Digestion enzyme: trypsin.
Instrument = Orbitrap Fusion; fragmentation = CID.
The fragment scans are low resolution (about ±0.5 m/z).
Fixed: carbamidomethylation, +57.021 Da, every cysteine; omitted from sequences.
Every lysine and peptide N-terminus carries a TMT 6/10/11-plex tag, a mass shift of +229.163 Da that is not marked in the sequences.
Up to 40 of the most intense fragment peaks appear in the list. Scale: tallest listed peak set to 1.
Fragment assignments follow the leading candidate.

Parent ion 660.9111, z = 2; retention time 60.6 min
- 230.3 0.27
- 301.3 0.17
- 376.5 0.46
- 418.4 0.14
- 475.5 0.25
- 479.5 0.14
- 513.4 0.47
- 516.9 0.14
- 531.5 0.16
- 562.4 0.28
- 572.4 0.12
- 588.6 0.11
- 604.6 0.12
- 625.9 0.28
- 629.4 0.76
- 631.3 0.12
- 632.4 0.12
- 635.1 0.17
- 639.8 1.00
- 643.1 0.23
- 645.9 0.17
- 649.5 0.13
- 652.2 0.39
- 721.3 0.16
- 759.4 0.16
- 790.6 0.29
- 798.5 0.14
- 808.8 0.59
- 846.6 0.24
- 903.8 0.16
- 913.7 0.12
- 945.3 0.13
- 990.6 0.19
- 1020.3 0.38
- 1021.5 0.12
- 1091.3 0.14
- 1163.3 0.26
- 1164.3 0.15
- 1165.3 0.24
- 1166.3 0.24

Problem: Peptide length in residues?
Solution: The peptide is 8 residues long.

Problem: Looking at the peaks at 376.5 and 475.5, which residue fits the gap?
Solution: The match is valine (V): gap 99.0, residue mass 99.1.

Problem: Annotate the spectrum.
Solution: 376.5: y1, 475.5: y2, 562.4: y3, 790.6: y5, 903.8: y6, 990.6: y7, 418.4: b2, 531.5: b3, 759.4: b5, 846.6: b6, 513.4: b3-H2O, 652.2: p-H2O^2

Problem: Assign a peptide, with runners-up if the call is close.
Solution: TSIEVSVK, 0.99

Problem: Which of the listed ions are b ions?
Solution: b2, b3, b5 and b6.